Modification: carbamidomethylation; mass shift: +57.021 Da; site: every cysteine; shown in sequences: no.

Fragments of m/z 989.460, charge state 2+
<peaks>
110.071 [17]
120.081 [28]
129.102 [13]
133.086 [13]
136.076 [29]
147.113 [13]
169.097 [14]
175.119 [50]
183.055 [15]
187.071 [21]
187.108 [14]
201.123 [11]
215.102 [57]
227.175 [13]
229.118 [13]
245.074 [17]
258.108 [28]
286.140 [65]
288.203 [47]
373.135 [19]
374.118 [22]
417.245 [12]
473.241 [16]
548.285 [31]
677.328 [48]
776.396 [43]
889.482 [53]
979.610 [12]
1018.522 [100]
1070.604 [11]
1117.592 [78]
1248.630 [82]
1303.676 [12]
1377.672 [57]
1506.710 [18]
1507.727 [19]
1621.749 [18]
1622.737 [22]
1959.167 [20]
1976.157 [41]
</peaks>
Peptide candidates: {"VDAADEEMVELVEMEIR": 0.99}
Modifications: none | Calculated mass: 1976.9071 Da | Matched intensity: 77% | Backbone bonds with an ion: 15 of 16 | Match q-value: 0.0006 | Protein: Elongation factor Tu (LOC118266754, A0A2H1X2I4) | Observed mass: 1976.905 Da | Residues whose order the peaks leave open: V1-D2
Fragment annotation:
m/z 175.119: y1+
m/z 187.071: internal-DA
m/z 187.108: a2+
m/z 201.123: internal-VE-CO
m/z 215.102: b2+
m/z 229.118: internal-VE
m/z 245.074: internal-DE
m/z 258.108: internal-DAA
m/z 286.140: b3+
m/z 288.203: y2+
m/z 373.135: internal-DAAD
m/z 374.118: internal-DEE
m/z 417.245: y3+
m/z 473.241: internal-MVEL
m/z 548.285: y4+
m/z 677.328: y5+
m/z 776.396: y6+
m/z 889.482: y7+
m/z 1018.522: y8+
m/z 1117.592: y9+
m/z 1248.630: y10+
m/z 1377.672: y11+
m/z 1506.710: y12+
m/z 1507.727: y12+ iso1
m/z 1621.749: y13+

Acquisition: Species listed for the study: Spodoptera frugiperda and Trichoplusia ni. Protease used: trypsin. The peak lists were processed by MaxQuant, which moves fragments of known charge to their 1+ m/z.